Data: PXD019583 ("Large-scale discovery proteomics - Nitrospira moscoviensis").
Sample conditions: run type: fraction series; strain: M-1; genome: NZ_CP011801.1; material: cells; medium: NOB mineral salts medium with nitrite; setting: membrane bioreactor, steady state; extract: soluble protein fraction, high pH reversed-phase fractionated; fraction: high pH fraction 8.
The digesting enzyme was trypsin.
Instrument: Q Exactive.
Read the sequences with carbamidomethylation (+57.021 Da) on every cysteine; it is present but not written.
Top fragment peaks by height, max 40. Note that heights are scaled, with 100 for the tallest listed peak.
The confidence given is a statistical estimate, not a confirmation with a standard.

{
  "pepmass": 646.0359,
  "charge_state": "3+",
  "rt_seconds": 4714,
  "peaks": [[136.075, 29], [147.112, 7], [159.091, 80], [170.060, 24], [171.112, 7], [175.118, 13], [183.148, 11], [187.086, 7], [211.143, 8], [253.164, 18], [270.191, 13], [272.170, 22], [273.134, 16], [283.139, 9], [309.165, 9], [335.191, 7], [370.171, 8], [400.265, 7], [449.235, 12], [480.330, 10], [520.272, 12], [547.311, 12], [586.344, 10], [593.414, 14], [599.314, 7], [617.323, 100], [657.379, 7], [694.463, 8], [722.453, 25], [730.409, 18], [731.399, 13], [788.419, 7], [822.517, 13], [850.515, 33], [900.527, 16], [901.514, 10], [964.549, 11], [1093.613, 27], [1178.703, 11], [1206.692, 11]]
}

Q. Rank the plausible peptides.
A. IRPILEQWGLLPANSTK
ID confidence: confident, 99%
Alternative assignments: none close

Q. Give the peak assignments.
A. 147.112 -> y1, 335.191 -> y3, 449.235 -> y4, 520.272 -> y5, 617.323 -> y6, 309.165 -> y6^2+, 730.409 -> y7, 900.527 -> y9, 270.191 -> b2, 480.330 -> b4, 593.414 -> b5, 722.453 -> b6, 850.515 -> b7, 1093.613 -> b9, 547.311 -> b9^2+, 1206.692 -> b10, 599.314 -> y6-18, 253.164 -> b2-17, 175.118 -> b3-18^2+, 694.463 -> a6, 822.517 -> a7, 1178.703 -> a10, 171.112 -> int(GL), 183.148 -> int(PI-28), 211.143 -> int(PI), 283.139 -> int(PAN), 370.171 -> int(PANS), 159.091 -> Imm-W

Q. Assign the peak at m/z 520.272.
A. The ion observed at m/z 520.272 is y5. It represents the last 5 residues (ANSTK), charge 1+.

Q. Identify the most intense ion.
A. m/z 617.323 represents y6, namely the last 6 residues (PANSTK), charge 1+.

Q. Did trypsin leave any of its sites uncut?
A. Count: 0.